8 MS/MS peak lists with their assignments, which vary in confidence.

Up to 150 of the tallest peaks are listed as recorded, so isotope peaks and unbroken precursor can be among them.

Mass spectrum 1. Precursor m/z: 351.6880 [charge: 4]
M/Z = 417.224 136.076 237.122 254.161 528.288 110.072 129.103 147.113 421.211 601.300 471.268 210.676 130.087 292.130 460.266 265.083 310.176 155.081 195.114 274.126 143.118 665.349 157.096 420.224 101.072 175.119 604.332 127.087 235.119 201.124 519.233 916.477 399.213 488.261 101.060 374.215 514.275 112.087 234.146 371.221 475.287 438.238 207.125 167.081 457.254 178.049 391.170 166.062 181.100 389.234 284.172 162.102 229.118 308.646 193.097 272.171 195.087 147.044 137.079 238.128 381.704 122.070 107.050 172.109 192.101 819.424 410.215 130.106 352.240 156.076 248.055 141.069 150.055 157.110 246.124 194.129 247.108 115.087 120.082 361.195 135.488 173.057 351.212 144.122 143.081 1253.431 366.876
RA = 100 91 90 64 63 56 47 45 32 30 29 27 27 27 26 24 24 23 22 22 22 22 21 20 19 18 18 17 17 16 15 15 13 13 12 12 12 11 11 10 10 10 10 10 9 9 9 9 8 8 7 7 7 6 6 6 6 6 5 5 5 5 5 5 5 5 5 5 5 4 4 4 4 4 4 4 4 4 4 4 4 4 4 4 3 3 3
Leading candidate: RPYAPGPHGPGQR[+14.0157] - leaning
Ion assignments:
immonium Q: 101.07
immonium H: 110.07
immonium R-NH3: 112.09
immonium Y: 136.08
immonium Y 13C: 137.08
y1-NH3: 172.11
b2: 254.16
b7-H2O^2: 361.20
y3: 374.22
y7^2: 381.70
a3: 389.23
b3-H2O: 399.21
y8^2: 410.22
b3: 417.22
a4: 460.27
y4: 471.27
b4: 488.26
y5: 528.29
y6: 665.35
y8: 819.42
y9: 916.48

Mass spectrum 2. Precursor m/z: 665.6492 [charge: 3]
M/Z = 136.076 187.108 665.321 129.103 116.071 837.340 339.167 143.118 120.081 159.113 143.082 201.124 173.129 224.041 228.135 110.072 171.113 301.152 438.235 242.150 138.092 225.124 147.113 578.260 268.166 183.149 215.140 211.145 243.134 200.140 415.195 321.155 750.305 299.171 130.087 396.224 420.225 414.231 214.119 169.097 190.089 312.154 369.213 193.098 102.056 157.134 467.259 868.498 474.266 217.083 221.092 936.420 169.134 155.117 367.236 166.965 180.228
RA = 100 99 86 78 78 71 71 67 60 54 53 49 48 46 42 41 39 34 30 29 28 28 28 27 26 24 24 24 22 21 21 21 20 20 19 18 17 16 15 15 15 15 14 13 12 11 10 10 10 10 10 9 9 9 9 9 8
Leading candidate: GILGYSEEPLVSGDYNGN[-17.0265]K - doubtful; alternatively GILGYSEEPLVSGDYN[-17.0265]GNK - doubtful
The site of the modification is ambiguous.
Ion assignments (top candidate):
immonium E: 102.06
y1-H2O: 129.10
y1-NH3: 130.09
immonium Y: 136.08
a2: 143.12
y1: 147.11
b2: 171.11
y3: 301.15
y4: 415.20
y5: 578.26
y7: 750.31
y8: 837.34

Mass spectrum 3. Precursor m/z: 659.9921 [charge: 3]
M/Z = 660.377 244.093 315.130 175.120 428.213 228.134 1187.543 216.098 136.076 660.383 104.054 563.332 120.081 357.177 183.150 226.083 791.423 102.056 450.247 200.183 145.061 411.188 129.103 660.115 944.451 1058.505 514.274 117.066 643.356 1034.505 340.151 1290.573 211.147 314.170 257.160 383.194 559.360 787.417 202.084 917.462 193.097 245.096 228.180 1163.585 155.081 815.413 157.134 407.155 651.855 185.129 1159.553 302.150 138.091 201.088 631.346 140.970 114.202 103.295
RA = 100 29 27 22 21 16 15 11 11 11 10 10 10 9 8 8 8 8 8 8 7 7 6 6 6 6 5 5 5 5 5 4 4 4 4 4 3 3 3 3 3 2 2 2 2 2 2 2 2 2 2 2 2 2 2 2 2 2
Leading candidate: SGGGVRPGFEGGQ[+0.9840]MPLFQR - confident
Ion assignments:
immonium E: 102.06
immonium M: 104.05
a2: 117.07
immonium F: 120.08
b2: 145.06
y1: 175.12
b3: 202.08
internal EGG-H2O: 226.08
internal EGG: 244.09
internal EGG 13C: 245.10
internal PGF: 302.15
y3: 450.25
b6: 514.27
y4: 563.33
y5-NH3: 643.36
a9: 787.42
y6: 791.42
b9: 815.41
y17^2: 917.46
b10: 944.45
y9: 1034.51
b12: 1058.51
a13: 1159.55
b13: 1187.54

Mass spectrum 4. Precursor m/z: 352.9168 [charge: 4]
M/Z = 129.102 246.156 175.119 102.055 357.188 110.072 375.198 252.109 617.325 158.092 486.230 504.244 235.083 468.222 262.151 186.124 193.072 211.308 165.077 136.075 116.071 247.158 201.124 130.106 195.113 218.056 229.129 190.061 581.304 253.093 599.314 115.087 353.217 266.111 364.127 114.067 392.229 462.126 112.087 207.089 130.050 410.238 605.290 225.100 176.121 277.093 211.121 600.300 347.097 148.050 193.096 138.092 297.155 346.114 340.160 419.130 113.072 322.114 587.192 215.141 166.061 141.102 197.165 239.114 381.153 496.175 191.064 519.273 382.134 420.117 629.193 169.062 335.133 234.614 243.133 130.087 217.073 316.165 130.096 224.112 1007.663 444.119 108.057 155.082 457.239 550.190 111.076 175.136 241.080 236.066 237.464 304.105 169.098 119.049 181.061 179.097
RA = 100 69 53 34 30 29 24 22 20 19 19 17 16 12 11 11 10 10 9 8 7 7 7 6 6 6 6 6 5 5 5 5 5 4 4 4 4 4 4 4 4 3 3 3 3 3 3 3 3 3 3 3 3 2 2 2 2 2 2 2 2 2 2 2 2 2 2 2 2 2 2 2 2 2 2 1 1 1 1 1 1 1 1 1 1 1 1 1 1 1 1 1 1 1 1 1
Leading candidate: none found

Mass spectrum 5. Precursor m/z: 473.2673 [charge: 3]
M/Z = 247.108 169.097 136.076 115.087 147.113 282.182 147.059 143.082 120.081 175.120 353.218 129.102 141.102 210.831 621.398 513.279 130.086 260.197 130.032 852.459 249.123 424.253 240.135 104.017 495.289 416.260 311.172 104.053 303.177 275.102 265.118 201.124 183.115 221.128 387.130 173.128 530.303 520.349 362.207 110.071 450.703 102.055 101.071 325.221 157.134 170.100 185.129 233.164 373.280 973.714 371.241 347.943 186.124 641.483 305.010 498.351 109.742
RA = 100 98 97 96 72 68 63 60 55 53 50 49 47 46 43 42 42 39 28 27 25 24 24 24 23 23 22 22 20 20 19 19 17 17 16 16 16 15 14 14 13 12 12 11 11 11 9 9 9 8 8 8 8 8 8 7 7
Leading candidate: AAPALAAGC[+71.0371]TFIIK - fairly confident
Ion assignments:
a2: 115.09
immonium F: 120.08
y1-H2O: 129.10
y1-NH3: 130.09
b2: 143.08
y1: 147.11
b3: 240.14
y2: 260.20
internal PAL: 282.18
b4: 311.17
internal APAL: 353.22
internal TFI: 362.21
y3: 373.28
b5: 424.25
b6: 495.29
y4: 520.35
y5: 621.40
y7: 852.46

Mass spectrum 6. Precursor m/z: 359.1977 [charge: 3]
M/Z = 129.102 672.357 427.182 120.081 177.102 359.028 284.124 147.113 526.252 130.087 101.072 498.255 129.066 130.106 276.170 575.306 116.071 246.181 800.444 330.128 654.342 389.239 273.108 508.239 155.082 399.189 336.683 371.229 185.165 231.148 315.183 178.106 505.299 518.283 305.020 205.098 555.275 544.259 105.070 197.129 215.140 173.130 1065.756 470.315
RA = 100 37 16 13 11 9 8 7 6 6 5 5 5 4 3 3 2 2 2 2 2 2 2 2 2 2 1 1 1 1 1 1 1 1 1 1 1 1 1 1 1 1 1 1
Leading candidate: AGFKPGEE[+14.0157]VK - fairly confident
Ion assignments:
a2: 101.07
immonium F: 120.08
b2: 129.07
y1-H2O: 129.10
y1-NH3: 130.09
y1-H2O 13C: 130.11
y1: 147.11
y2: 246.18
internal PGE: 284.12
internal GEE[+14.0157]: 330.13
y6^2: 336.68
y3-H2O: 371.23
y3: 389.24
internal PGEE[+14.0157]: 427.18
y4: 518.28
internal PGEE[+14.0157]V: 526.25
y5: 575.31
y6-H2O: 654.34
y6: 672.36
y7: 800.44

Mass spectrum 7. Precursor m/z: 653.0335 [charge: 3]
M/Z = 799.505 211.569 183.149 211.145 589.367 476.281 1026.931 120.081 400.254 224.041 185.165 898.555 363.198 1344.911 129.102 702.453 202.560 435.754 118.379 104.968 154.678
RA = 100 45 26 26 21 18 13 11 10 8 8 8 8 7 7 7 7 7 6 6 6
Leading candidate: IVDLC[+71.0371]TGN[+0.9840]GIVPLLLSTR isolated at M+1 - fairly confident
Ion assignments:
internal PL-CO: 183.15
a2: 185.17
internal PL: 211.15
y3: 363.20
y7^2: 400.25
y4: 476.28
y5: 589.37
y6: 702.45
y7: 799.51
y8: 898.56

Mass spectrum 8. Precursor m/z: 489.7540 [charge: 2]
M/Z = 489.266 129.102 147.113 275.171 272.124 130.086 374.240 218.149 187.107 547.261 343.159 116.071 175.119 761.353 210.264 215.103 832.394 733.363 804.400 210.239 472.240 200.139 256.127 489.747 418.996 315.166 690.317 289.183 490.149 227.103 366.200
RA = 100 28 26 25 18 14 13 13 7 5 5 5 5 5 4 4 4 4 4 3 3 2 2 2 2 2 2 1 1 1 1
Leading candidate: RFNEE[+14.0157]AAK - leaning
Ion assignments:
y1-H2O: 129.10
y1-NH3: 130.09
y1: 147.11
y2-H2O: 200.14
y2: 218.15
y3: 289.18
b4: 547.26
b5: 690.32
a6: 733.36
b6: 761.35
a7: 804.40
b7: 832.39

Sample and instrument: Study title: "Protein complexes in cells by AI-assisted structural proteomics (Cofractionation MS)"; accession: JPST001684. The biological source of the sample is Bacillus subtilis subsp. subtilis str. 168. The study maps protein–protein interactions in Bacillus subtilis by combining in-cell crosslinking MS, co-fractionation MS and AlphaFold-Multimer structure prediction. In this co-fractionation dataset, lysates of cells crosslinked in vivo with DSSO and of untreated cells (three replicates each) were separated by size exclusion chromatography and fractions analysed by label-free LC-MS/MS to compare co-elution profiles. Protease for the digest: trypsin. Instrument for these spectra: Q Exactive.